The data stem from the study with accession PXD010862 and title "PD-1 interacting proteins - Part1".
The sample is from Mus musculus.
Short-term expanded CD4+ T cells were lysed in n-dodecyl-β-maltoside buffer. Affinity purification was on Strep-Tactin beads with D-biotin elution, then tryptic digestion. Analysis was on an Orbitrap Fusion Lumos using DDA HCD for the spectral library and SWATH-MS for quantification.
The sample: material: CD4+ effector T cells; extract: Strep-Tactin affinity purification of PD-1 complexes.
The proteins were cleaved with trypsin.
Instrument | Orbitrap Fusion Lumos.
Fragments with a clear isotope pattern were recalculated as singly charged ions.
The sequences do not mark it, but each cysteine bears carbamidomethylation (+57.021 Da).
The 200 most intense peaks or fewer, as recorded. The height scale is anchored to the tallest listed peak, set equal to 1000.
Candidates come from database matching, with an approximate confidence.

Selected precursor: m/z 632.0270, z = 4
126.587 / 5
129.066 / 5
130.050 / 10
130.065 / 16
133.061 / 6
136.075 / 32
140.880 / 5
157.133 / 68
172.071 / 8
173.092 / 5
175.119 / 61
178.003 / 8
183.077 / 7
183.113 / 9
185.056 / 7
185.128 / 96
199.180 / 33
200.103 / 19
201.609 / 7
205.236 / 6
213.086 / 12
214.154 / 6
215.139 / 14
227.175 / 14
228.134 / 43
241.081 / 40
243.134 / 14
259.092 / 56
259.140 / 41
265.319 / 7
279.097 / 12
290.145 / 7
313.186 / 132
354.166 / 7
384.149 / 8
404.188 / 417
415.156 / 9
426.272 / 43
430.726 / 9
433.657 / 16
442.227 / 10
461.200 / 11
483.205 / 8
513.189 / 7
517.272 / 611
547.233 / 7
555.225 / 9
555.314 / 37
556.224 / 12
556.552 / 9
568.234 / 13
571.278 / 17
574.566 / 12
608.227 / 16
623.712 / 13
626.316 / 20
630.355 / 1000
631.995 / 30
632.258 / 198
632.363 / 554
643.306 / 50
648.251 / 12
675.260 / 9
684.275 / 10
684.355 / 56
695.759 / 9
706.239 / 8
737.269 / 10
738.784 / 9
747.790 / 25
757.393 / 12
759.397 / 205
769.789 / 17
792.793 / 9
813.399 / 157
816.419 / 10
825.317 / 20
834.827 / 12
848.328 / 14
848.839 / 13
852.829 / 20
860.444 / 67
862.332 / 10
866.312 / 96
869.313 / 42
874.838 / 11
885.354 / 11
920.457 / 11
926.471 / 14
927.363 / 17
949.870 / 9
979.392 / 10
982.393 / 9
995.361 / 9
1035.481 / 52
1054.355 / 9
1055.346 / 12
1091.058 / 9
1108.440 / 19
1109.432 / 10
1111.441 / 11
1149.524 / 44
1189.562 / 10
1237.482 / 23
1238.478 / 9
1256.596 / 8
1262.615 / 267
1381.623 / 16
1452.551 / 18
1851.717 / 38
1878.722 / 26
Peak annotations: y1 at 175.119, y2 at 290.145, y3 at 404.188, y4 at 517.272, y4^2+ at 259.140, y5 at 630.355, y6 at 759.397, y7 at 860.444, y7^2+ at 430.726, b2 at 185.128, b3 at 313.186, b4 at 426.272, b5 at 555.314, b6 at 684.355, b7 at 866.312, b8 at 979.392, b9 at 1108.440, b10 at 1237.482, y10-H2O^2+ at 571.278, a2 at 157.133, GN internal at 172.071, LI-CO internal at 199.180, AQ internal at 200.103, LE-CO internal at 215.139, LI internal at 227.175, IN internal at 228.134, EE-H2O internal at 241.081, LE internal at 243.134, EE internal at 259.092, AQLE internal at 442.227, b10 isotope at 1238.478
Ranking:
1. IAQLEEELEEEQGNTELINDR with an iron(III) ion in place of three protons (+52.911 Da); the site is not settled	highly likely
Organism: Mus musculus; Neutral mass: 2524.079 Da